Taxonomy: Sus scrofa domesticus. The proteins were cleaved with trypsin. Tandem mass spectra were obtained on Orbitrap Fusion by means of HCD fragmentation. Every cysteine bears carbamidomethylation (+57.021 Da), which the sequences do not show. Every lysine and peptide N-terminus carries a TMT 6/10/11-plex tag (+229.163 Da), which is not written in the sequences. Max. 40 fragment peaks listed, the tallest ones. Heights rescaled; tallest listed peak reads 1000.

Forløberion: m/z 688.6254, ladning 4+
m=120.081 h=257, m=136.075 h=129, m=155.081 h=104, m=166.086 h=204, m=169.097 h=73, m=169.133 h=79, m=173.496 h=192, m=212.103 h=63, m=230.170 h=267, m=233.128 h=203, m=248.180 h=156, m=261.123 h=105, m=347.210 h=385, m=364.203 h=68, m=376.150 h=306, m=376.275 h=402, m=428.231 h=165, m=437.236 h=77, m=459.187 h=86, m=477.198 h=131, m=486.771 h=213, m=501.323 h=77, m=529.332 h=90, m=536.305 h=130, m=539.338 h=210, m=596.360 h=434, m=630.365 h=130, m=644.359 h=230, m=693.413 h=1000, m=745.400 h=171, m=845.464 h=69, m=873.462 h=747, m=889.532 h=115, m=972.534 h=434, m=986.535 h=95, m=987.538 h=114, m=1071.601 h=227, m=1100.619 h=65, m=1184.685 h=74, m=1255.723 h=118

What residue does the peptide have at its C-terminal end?
K, that is, lysine.

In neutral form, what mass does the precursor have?
First m/z − 1.00728, then × 4: 2750.472 Da.

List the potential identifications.
WLDTQVVLAMPYDTPVPGYK
P(correct): 0.99

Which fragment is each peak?
y1 376.275
y2 539.338
y3 596.360
y4 693.413
y4++ 347.210
y6 889.532
b2 529.332
b3 644.359
b4 745.400
b5 873.462
b6 972.534
b7 1071.601
b8 1184.685
b9 1255.723
int(PG) 155.081
int(PY-CO) 233.128
int(PY) 261.123
int(PYD) 376.150
int(PYDT) 477.198
immonium Y 136.075
tag ion 230.170

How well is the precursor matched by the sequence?
We calculate m/z 688.6263, so the error is -1.2 ppm.